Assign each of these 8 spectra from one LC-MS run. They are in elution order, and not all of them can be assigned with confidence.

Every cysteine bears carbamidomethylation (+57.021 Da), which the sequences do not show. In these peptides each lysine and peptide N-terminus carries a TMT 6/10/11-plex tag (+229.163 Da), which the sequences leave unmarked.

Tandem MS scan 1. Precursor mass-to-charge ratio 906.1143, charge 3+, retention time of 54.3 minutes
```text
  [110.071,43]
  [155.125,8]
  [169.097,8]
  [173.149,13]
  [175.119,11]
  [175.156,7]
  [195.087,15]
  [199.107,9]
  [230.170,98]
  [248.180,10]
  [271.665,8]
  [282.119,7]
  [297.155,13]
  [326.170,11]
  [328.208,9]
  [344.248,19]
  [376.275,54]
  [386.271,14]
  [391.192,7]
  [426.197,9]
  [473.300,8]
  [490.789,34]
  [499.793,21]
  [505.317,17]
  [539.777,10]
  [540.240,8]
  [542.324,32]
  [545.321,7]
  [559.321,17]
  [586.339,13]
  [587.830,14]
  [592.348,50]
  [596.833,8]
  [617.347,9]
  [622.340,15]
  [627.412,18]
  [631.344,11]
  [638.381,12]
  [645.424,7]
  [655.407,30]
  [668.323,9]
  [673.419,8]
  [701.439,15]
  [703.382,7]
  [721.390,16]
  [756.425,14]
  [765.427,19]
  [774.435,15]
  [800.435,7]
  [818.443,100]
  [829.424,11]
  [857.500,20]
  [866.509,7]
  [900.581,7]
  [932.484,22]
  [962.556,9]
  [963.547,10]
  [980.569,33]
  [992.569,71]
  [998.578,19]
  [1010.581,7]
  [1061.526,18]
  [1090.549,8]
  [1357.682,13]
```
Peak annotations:
  376.275 y1 +K
  505.317 y2 +E
  592.348 y3 +S
  721.390 y4 +E
  818.443 y5 +P
  932.484 y6 +N
  1061.526 y7 +E
  1357.682 y10 +PAQ
  386.271 b1 +R
  473.300 b2 +S
  539.777 b7²⁺
  703.382 y4-H2O
  800.435 y5-H2O
  542.324 b3-H3PO4
  271.665 b3-H3PO4²⁺
  655.407 b4-H3PO4
  328.208 b4-H3PO4²⁺
  980.569 b7-H3PO4
  490.789 b7-H3PO4²⁺
  559.321 b8-H3PO4²⁺
  587.830 b9-H3PO4²⁺
  631.344 b10-H3PO4²⁺
  169.097 int(PA)
  195.087 int(HG)
  282.119 int(HGS)
  297.155 int(PAQ)
  326.170 int(PLD)
  426.197 int(PAQE)
  540.240 int(PAQEN)
  110.071 imm. H
  230.170 cleaved tag
Match: RSS(+79.97)LPLDHGSPAQENPESEK
Chance of being right: 0.90
Other contenders: RS(+79.97)SLPLDHGSPAQENPESEK (0.05)
Calculated monoisotopic mass: 2715.3271 Da; Error: -2.2 ppm; Cleavages seen: 11 of 19; Source protein: DENN domain-containing protein 4C (DENND4C, Q5VZ89); Precursor neutral mass: 2715.321 Da; Order not fixed by the main ion series: S3-D7, H8-S10, P11-Q13

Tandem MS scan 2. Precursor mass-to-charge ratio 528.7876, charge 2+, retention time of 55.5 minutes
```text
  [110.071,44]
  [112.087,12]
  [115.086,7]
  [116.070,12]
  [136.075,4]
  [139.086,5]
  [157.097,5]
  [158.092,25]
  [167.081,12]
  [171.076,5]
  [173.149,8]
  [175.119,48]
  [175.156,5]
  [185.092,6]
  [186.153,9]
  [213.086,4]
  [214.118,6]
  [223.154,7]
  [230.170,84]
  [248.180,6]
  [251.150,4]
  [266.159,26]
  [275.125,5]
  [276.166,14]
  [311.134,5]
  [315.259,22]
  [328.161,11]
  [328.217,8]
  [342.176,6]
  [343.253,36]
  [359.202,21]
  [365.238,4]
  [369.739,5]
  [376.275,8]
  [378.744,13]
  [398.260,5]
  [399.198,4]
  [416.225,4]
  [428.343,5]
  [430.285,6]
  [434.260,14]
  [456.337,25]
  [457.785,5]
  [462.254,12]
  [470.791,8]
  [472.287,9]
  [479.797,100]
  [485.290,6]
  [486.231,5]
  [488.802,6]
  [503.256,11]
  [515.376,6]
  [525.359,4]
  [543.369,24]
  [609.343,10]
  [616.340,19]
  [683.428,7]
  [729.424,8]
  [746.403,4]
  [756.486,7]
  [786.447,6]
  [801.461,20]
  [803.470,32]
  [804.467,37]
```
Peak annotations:
  175.119 y1 +R
  276.166 y2 +T
  343.253 b1 +L
  456.337 b2 +L
  543.369 b3 +S
  158.092 y1-NH3
  416.225 y4-H3PO4
  503.256 y5-H3PO4
  616.340 y6-H3PO4
  525.359 b3-H2O
  683.428 b5-H3PO4
  315.259 a1
  428.343 a2
  515.376 a3
  479.797 prec-H3PO4²⁺
  112.087 imm. R-NH3
  230.170 cleaved tag
Match: LLSAS(+79.97)TR
Chance of being right: 0.90
Other contenders: none found
Calculated monoisotopic mass: 1055.5579 Da; Error: +2.6 ppm; Cleavages seen: 5 of 6; Source protein: Cytospin-B (SPECC1, Q5M775); Precursor neutral mass: 1055.561 Da; Order not fixed by the main ion series: A4-S5

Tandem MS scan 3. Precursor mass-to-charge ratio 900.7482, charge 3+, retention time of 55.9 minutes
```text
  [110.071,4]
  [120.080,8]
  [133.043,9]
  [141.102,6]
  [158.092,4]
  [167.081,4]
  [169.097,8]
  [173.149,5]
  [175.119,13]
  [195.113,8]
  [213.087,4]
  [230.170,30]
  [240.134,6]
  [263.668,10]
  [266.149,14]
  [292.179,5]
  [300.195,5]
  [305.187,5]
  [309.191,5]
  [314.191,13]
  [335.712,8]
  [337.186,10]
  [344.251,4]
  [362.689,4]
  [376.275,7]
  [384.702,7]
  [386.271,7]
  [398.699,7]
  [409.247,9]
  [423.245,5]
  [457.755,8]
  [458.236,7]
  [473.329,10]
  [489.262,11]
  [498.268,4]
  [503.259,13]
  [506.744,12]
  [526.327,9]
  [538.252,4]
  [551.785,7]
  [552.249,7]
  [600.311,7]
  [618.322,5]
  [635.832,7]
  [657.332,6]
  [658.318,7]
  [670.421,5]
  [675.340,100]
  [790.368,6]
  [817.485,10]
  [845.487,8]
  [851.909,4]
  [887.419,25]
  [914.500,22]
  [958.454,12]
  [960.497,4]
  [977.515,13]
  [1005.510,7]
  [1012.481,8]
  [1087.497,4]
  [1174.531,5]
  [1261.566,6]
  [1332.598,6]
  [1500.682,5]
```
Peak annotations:
  175.119 y1 +R
  618.322 y6
  675.340 y7 +G
  790.368 y8 +D
  887.419 y9 +P
  958.454 y10 +A
  1087.497 y11 +E
  1174.531 y12 +S
  1261.566 y13 +S
  1332.598 y14 +A
  1500.682 y16 +PA
  386.271 b1 +R
  398.699 b5²⁺
  552.249 b7²⁺ +FC
  158.092 y1-NH3
  503.259 y5-H2O
  600.311 y6-H2O
  657.332 y7-H2O
  658.318 y7-NH3
  526.327 b3-H3PO4
  263.668 b3-H3PO4²⁺
  314.191 b4-H3PO4²⁺
  845.487 b6-H3PO4
  423.245 b6-H3PO4²⁺
  1005.510 b7-H3PO4
  551.785 b8-H3PO4²⁺
  635.832 b10-H3PO4²⁺
  141.102 int(PA-CO)
  169.097 int(PA)
  195.113 int(PP)
  213.087 int(PD)
  240.134 int(PAA)
  266.149 int(PPA)
  337.186 int(PPAA)
  120.080 imm. F
  133.043 imm. C(cam)
  230.170 cleaved tag
Match: RAS(+79.97)TAFCPPAASSEAPDGPSSTAR
Chance of being right: 0.95
Other contenders: none found
Calculated monoisotopic mass: 2699.2213 Da; Error: +0.5 ppm; Cleavages seen: 14 of 23; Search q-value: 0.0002; Source protein: Membrane-associated phosphatidylinositol transfer protein 1 (PITPNM1, O00562); Precursor neutral mass: 2699.223 Da; Order not fixed by the main ion series: A2-A5, F6-C7, P9-A10, P19-A23

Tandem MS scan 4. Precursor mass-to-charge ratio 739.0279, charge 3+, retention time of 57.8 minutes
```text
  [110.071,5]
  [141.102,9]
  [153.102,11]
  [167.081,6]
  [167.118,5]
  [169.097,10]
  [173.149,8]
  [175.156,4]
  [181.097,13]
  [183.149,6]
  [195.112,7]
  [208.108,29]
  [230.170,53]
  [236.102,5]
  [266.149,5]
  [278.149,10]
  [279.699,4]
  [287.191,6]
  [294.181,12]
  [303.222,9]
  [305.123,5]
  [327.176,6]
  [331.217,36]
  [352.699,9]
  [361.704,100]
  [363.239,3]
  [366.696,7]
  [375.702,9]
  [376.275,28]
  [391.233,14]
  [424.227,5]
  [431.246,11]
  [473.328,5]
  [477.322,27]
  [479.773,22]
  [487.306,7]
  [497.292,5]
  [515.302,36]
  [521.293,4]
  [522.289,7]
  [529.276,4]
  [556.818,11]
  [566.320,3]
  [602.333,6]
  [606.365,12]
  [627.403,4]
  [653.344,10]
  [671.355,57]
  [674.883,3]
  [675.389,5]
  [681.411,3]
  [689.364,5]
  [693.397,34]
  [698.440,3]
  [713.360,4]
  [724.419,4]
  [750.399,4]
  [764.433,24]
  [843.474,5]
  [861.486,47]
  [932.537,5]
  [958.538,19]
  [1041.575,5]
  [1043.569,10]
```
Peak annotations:
  376.275 y1 +K
  477.322 y2 +T
  606.365 y3 +E
  693.397 y4 +S
  764.433 y5 +A
  861.486 y6 +P
  431.246 y6²⁺
  958.538 y7 +P
  479.773 y7²⁺
  331.217 b1 +T
  515.302 b3 +PS
  602.333 b4 +S
  675.389 y4-H2O
  843.474 y6-H2O
  1041.575 y8-H3PO4
  521.293 y8-H3PO4²⁺
  674.883 y11-H3PO4²⁺
  497.292 b3-H2O
  671.355 b5-H3PO4
  303.222 a1
  487.306 a3
  141.102 int(PA-CO)
  167.118 int(PP-CO)
  169.097 int(PA)
  195.112 int(PP)
  266.149 int(PPA)
  230.170 cleaved tag
Match: TPSSS(+79.97)PPIT(+79.97)PPASETK
Chance of being right: 0.99
Other contenders: none found
Calculated monoisotopic mass: 2214.0628 Da; Error: -0.4 ppm; Cleavages seen: 10 of 15; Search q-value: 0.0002; Source protein: Denticleless protein homolog (DTL, Q9NZJ0); Precursor neutral mass: 2214.062 Da; Order not fixed by the main ion series: P2-S3, S5-T9

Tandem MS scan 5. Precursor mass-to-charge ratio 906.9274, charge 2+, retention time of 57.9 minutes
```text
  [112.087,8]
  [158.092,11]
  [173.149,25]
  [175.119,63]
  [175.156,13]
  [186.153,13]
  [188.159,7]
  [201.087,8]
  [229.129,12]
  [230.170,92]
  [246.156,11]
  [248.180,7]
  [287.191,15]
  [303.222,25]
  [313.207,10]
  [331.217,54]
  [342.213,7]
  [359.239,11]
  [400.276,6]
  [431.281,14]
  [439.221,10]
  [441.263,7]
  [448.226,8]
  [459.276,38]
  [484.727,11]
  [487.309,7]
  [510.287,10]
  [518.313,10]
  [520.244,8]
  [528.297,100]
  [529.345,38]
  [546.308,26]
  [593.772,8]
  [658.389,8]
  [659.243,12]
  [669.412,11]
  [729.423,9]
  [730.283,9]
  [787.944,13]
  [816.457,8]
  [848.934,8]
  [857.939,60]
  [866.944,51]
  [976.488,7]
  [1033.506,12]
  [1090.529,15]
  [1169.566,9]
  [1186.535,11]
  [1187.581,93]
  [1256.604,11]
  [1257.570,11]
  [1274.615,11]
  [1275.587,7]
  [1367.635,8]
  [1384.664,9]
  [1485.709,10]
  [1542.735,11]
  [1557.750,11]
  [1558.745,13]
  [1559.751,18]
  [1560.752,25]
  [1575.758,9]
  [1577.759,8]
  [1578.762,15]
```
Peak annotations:
  175.119 y1 +R
  246.156 y2 +A
  359.239 y3 +L
  529.345 y5 +AV
  658.389 y6 +E
  729.423 y7 +A
  816.457 y8 +S
  976.488 y9 +C
  1033.506 y10 +G
  1090.529 y11 +G
  1187.581 y12 +P
  331.217 b1 +T
  459.276 b2 +Q
  158.092 y1-NH3
  229.129 y2-NH3
  342.213 y3-NH3
  1169.566 y12-H2O
  1256.604 y13-H3PO4
  1384.664 y14-H3PO4
  441.263 b2-H2O
  528.297 b3-H3PO4
  1186.535 b10-H3PO4
  1257.570 b11-H3PO4
  303.222 a1
  431.281 a2
  857.939 prec-H3PO4²⁺
  201.087 int(AE)
  112.087 imm. R-NH3
  230.170 cleaved tag
Match: TQS(+79.97)PGGCSAEAVLAR
Chance of being right: 0.99
Other contenders: none found
Calculated monoisotopic mass: 1811.8440 Da; Error: -2.1 ppm; Cleavages seen: 13 of 14; Source protein: Protein HEXIM2 (HEXIM2, Q96MH2); Precursor neutral mass: 1811.840 Da; Order not fixed by the main ion series: A11-V12

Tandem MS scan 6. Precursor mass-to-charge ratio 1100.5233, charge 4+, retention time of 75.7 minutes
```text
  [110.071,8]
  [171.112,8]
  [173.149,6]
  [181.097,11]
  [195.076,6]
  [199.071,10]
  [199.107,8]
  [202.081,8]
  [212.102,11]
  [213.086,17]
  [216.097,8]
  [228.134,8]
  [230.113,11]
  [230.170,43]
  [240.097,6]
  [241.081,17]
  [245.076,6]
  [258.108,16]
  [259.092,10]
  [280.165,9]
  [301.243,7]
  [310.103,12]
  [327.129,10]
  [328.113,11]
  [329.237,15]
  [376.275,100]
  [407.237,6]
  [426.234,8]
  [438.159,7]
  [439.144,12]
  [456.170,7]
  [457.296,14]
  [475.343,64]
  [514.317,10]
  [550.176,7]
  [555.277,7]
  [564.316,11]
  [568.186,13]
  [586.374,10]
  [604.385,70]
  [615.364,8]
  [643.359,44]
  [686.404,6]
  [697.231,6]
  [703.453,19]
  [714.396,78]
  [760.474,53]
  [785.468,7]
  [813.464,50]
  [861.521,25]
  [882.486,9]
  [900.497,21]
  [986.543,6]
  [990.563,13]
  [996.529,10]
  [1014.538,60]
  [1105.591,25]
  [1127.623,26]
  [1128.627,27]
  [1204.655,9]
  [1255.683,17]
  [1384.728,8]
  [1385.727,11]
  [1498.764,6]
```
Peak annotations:
  376.275 y1 +K
  475.343 y2 +V
  604.385 y3 +E
  703.453 y4 +V
  760.474 y5 +G
  861.521 y6 +T
  990.563 y7 +E
  1105.591 y8 +D
  1204.655 y9 +V
  329.237 b1 +V
  457.296 b2 +Q
  514.317 b3 +G
  643.359 b4 +E
  714.396 b5 +A
  813.464 b6 +V
  900.497 b7 +S
  1014.538 b8 +N
  1127.623 b9 +I
  1255.683 b10 +Q
  1384.728 b11 +E
  1498.764 b12 +N
  586.374 y3-H2O
  882.486 b7-H2O
  996.529 b8-H2O
  301.243 a1
  615.364 a4
  686.404 a5
  785.468 a6
  986.543 a8
  171.112 int(AV)
  181.097 int(PT-H2O)
  199.107 int(PT)
  202.081 int(SN)
  212.102 int(TQ-H2O)
  216.097 int(NT)
  228.134 int(NI)
  230.113 int(TQ)
  240.097 int(QE-H2O)
  241.081 int(EE-H2O)
  245.076 int(DE)
  258.108 int(QE)
  259.092 int(EE)
  426.234 int(PTVQ)
  555.277 int(PTVQE)
  230.170 cleaved tag
  1128.627 b9 isotope
  1385.727 b11 isotope
Match: VQGEAVSNIQENTQT(+79.97)PTVQEESEEEEVDETGVEVK
Chance of being right: 0.55
Other contenders: VQGEAVSNIQENTQTPTVQEES(+79.97)EEEEVDETGVEVK (0.15); VQGEAVSNIQENT(+79.97)QTPTVQEESEEEEVDETGVEVK (0.15); VQGEAVSNIQENTQTPT(+79.97)VQEESEEEEVDETGVEVK (0.10)
Source protein: Nascent polypeptide-associated complex subunit alpha (NACA, Q13765); Precursor neutral mass: 4398.064 Da

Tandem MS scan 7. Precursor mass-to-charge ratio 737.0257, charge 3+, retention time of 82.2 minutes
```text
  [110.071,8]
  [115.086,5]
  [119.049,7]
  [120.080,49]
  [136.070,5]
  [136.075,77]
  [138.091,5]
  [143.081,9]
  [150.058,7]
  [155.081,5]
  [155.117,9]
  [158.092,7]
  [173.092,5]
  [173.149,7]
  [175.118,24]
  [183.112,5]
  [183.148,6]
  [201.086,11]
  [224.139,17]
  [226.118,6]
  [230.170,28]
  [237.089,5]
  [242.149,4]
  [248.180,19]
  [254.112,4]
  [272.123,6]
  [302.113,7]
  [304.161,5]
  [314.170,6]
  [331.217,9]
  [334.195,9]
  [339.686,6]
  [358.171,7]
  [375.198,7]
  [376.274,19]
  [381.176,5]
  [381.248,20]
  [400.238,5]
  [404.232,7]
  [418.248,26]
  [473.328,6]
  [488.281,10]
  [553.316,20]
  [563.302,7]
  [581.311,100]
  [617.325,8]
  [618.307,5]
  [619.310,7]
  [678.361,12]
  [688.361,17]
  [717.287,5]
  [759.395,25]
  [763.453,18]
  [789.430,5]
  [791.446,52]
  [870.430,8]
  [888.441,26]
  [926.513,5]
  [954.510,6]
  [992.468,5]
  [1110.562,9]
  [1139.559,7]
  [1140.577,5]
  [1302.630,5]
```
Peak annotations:
  175.118 y1 +R
  304.161 y2 +E
  375.198 y3 +A
  488.281 y4 +L
  617.325 y5 +E
  688.361 y6 +A
  759.395 y7 +A
  888.441 y8 +E
  331.217 b1 +T
  418.248 b2 +S
  581.311 b3 +Y
  678.361 b4 +P
  791.446 b5 +I
  954.510 b6 +Y
  158.092 y1-NH3
  358.171 y3-NH3
  870.430 y8-H2O
  400.238 b2-H2O
  563.302 b3-H2O
  1110.562 b8-H3PO4
  553.316 a3
  763.453 a5
  926.513 a6
  115.086 int(AA-CO)
  143.081 int(AA)
  173.092 int(EA-CO)
  201.086 int(EA)
  254.112 int(EAA-H2O)
  272.123 int(EAA)
  314.170 int(IEA)
  136.075 imm. Y
  230.170 cleaved tag
Match: TSYPIYS(+79.97)SIEAAELAER
Chance of being right: 0.60
Other contenders: TSYPIYSS(+79.97)IEAAELAER (0.40)
Source protein: Protein eva-1 homolog C (EVA1C, P58658); Precursor neutral mass: 2208.055 Da

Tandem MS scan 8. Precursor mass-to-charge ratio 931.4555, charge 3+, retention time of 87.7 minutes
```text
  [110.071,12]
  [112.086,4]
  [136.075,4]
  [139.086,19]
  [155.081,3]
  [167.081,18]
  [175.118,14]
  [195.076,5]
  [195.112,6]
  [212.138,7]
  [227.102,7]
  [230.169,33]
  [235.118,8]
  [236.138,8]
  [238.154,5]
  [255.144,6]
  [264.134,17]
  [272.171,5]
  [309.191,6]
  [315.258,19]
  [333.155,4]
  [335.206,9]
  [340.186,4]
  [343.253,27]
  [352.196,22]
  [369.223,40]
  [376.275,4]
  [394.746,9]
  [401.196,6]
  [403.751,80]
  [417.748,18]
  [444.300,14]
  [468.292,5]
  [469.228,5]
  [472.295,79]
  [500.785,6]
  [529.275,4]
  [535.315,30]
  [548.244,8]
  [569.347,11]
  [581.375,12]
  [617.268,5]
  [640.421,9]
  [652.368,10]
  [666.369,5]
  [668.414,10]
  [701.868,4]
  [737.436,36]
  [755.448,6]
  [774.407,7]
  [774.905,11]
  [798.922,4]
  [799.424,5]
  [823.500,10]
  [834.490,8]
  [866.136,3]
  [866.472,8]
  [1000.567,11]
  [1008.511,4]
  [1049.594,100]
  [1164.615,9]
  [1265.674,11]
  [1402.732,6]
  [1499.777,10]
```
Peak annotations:
  175.118 y1 +R
  272.171 y2 +P
  369.223 y3 +P
  468.292 y4 +V
  581.375 y5 +L
  823.500 y7 +LE
  1049.594 y9 +PE
  1164.615 y10 +D
  1265.674 y11 +T
  1402.732 y12 +H
  701.868 y12²⁺
  1499.777 y13 +P
  798.922 y14²⁺ +P
  343.253 b1 +L
  472.295 b2 +E
  569.347 b3 +P
  668.414 b4 +V
  255.144 y2-NH3
  352.196 y3-NH3
  737.436 b5-H3PO4
  834.490 b6-H3PO4
  315.258 a1
  444.300 a2
  640.421 a4
  195.112 int(PP)
  227.102 int(EP)
  235.118 int(PH)
  340.186 int(PEL)
  469.228 int(PELE)
  548.244 int(PPHTD)
  110.071 imm. H
  112.086 imm. R-NH3
  230.169 cleaved tag
  799.424 y14²⁺ isotope
Match: LEPVS(+79.97)PPS(+79.97)PPHTDPELELVPPR
Chance of being right: 0.99
Other contenders: none found
Calculated monoisotopic mass: 2791.3438 Da; Error: +0.3 ppm; Cleavages seen: 16 of 21; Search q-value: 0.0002; Source protein: Nuclear receptor corepressor 2 (NCOR2, Q9Y618); Precursor neutral mass: 2791.345 Da; Order not fixed by the main ion series: S5-S8, P14-E15, L16-E17

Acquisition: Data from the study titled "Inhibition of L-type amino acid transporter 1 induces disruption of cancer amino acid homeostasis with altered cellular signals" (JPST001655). Species: Homo sapiens. Conditions of this sample: material: biliary tract cancer cells; strain: KKU-100; time: 15 min; extract: Fe(III)-IMAC phosphopeptide enrichment. Proteolysis: trypsin. Instrument | Q Exactive.